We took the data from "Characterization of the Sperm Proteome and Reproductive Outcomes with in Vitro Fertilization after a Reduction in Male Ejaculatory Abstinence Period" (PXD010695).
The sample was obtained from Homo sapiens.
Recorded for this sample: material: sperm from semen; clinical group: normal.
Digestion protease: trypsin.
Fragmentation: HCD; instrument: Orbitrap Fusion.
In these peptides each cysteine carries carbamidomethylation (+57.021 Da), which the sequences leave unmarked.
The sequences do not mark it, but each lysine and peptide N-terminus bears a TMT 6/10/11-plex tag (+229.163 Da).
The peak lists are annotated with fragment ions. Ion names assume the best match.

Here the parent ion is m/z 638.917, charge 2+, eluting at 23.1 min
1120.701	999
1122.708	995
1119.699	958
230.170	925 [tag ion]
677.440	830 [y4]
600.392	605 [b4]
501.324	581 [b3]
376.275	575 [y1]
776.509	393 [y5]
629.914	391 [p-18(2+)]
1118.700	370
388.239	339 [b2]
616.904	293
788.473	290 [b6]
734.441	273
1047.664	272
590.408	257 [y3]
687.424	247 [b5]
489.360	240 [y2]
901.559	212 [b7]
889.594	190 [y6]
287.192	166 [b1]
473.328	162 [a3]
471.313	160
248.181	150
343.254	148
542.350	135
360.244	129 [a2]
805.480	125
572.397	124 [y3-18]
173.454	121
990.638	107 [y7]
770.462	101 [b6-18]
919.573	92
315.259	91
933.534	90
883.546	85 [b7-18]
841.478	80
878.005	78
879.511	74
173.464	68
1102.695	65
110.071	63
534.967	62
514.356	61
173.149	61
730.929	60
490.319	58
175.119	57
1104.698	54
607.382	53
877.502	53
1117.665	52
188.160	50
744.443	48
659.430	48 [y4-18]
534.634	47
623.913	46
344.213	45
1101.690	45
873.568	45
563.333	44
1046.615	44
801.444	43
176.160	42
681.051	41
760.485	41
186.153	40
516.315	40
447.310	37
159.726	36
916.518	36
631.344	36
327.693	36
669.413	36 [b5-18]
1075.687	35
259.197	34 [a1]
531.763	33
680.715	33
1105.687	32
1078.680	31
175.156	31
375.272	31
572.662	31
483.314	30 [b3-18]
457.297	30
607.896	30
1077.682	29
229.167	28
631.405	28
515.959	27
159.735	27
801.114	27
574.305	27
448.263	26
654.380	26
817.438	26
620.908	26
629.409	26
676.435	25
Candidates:
  GTLVSTLK [almost certain]
Chemical formula: C52[13C]8H107N11[15N]2O16; Calculated mass: 1275.8168 Da; Matched intensity: 48%; Bonds covered: 7 of 7; Protein match: Long-chain-fatty-acid--CoA ligase ACSBG2 (ACSBG2, Q5FVE4); Protein positions: 303-310; Precursor neutral mass: 1275.819 Da; Stretches of unproven order: none